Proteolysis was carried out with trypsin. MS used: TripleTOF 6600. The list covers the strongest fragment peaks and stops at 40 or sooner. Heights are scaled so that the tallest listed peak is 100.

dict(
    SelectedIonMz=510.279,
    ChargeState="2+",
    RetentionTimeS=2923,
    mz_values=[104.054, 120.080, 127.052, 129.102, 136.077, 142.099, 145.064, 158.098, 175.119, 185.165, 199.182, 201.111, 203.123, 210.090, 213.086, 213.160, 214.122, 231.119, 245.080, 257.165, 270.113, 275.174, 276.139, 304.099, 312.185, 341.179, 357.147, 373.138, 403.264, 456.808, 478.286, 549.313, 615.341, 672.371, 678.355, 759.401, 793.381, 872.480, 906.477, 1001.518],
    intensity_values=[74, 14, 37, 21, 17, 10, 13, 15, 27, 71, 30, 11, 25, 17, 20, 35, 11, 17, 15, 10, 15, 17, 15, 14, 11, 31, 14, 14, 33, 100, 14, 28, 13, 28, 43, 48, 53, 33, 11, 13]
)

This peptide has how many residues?
Its length is 9 residues.

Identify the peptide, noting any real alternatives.
- ILDEAGFVR, probability 0.99

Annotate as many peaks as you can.
120.080: imm F
175.119: y1
199.182: a2
549.313: y5
678.355: y6
793.381: y7

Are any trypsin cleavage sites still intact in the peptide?
None present.

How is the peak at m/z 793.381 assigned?
Ion: y7. m/z: 793.381. Corresponds to the last 7 residues (DEAGFVR), charge 1+.

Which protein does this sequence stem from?
DNA ligase (ligA, Q8NR20), residues 663 to 671.